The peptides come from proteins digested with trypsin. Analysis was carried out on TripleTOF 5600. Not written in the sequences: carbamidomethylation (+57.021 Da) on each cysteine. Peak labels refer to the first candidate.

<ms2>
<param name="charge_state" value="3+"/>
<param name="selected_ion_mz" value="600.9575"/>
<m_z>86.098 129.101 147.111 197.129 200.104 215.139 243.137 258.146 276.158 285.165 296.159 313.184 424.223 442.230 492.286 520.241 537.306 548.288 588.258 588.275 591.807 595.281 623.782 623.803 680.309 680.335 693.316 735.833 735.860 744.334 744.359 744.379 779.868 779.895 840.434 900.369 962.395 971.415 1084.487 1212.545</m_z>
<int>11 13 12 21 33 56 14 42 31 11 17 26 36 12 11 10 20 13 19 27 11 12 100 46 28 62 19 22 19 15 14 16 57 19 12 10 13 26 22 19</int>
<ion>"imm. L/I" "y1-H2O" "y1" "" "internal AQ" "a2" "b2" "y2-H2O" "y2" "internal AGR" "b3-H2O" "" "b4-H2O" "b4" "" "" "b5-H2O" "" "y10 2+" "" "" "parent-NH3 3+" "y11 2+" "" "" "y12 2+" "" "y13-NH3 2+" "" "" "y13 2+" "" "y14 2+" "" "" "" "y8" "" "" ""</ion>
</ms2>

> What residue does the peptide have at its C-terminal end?
It is lysine (K).

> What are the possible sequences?
ELAQIAGRPTEDEDEK
Estimated confidence: 99%
Alternatives: nothing close

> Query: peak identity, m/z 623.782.
m/z 623.782 corresponds to y11 2+, i.e. the last 11 residues (AGRPTEDEDEK), charge 2+.